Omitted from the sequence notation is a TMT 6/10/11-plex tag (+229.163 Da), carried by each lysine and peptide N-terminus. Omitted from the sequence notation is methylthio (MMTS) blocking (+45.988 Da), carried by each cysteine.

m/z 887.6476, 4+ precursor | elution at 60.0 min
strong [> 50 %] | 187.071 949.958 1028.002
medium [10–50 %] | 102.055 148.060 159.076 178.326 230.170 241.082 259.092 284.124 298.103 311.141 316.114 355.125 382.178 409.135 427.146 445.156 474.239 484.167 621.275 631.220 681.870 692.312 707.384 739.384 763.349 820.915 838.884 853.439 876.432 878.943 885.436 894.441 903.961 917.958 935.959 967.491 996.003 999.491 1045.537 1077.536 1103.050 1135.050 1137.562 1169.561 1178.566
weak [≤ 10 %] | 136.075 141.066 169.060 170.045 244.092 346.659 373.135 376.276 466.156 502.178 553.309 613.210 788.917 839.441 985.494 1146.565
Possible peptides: {"EDM(+15.99)AALEKDYEEVGVDSVEGEGEEEGEE": "99%"}
Chemical formula: C141[13C]8H229N31[15N]2O64S; Monoisotopic mass: 3546.5609 Da; Mass error: +0.1 ppm; Explained intensity: 60%; Bond coverage: 16 of 27; Observed mass: 3546.561 Da; Specificity: one end was not made by the enzyme; Order taken from the database: E1-D2, E7-K8, V18-E27
Peaks accounted for: 148.060 [y1] | 474.239 [b2] | 621.275 [b3] | 692.312 [b4] | 763.349 [b5] | 876.432 [b6] | 681.870 [b8++] | 739.384 [b9++] | 820.915 [b10++] | 885.436 [b11++] | 949.958 [b12++] | 999.491 [b13++] | 1028.002 [b14++] | 1077.536 [b15++] | 1135.050 [b16++] | 1178.566 [b17++] | 259.092 [y2-H2O] | 316.114 [y3-H2O] | 445.156 [y4-H2O] | 1169.561 [b17-H2O++] | 159.076 [EG-CO internal] | 169.060 [EG-H2O internal] | 187.071 [EG internal] | 244.092 [GEG internal] | 373.135 [EGEG internal] | 102.055 [immonium E] | 136.075 [immonium Y] | 230.170 [intact tag]

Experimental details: Sample organism: Mus musculus. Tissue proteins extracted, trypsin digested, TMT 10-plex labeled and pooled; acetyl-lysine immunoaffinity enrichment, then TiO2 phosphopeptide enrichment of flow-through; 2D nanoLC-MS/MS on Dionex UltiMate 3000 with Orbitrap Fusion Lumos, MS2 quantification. Sample details: strain: C57BL/6J; material: quadriceps muscle; extract: TiO2 phosphopeptide enrichment (acetyl-lysine flow-through); sex: female; mixed groups: young, aged, aged + Corylin, pooled reference. The peptides come from proteins digested with trypsin. Instrument | Orbitrap Fusion Lumos.